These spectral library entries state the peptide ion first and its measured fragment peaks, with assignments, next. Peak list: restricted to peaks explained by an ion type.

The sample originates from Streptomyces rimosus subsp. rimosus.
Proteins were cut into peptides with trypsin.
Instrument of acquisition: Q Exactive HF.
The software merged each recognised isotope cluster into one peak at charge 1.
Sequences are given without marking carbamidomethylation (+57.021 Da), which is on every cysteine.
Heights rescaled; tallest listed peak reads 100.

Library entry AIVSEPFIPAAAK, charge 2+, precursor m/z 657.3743
102.056, 12 Imm-E
120.081, 34 Imm-F
129.103, 38 y1-H2O
147.113, 14 y1
157.134, 62 a2
185.129, 86 b2
201.124, 19 y2-NH3
240.135, 10 int. PAA
284.198, 20 b3
311.172, 14 int. PAAA
353.218, 9 b4-H2O
457.279, 100 y5
570.365, 9 y6
814.485, 78 y8
Match probability: 99%

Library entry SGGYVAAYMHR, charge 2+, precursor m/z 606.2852
110.072, 54 Imm-H
112.087, 8 Imm-R-NH3
136.076, 79 Imm-Y
145.061, 10 b2
158.093, 8 y1-NH3
171.113, 6 int. VA
175.120, 66 y1
193.098, 12 int. GY-CO
202.083, 23 b3
221.092, 5 int. GY
295.152, 9 y2-NH3
312.178, 9 y2
337.152, 39 a4
365.146, 23 b4
426.191, 5 y3-NH3
443.221, 10 y3
677.320, 47 y5
748.358, 100 y6
847.425, 48 y7
Match probability: 99%

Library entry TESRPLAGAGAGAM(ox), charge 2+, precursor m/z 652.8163
101.072, 2 int. AG-CO
102.056, 2 Imm-E
129.066, 3 int. AG
166.054, 100 y1
173.092, 8 y2-CH4SO
186.088, 2 int. GAG
203.103, 5 a2
230.114, 3 y3-CH4SO
231.098, 4 b2
237.091, 26 y2
257.125, 4 int. AGAG
294.113, 18 y3
365.149, 6 y4
422.171, 5 y5
446.234, 1 a4
474.232, 10 b4
550.228, 2 y7
620.818, 4 precursor-CH4SO++
656.374, 3 a6
684.369, 5 b6
727.410, 4 a7
755.405, 8 b7
812.430, 6 b8
831.397, 2 y10
855.469, 9 a9
883.465, 16 b9
912.495, 3 a10
922.473, 3 b10-H2O
940.486, 31 b10
983.527, 25 a11
993.514, 2 b11-H2O
1010.540, 2 y12-CH4SO
1011.524, 29 b11
1040.552, 6 a12
1050.533, 7 b12-H2O
1068.544, 30 b12
1074.533, 2 y12
1111.586, 28 a13
1139.581, 24 b13
Match probability: 99%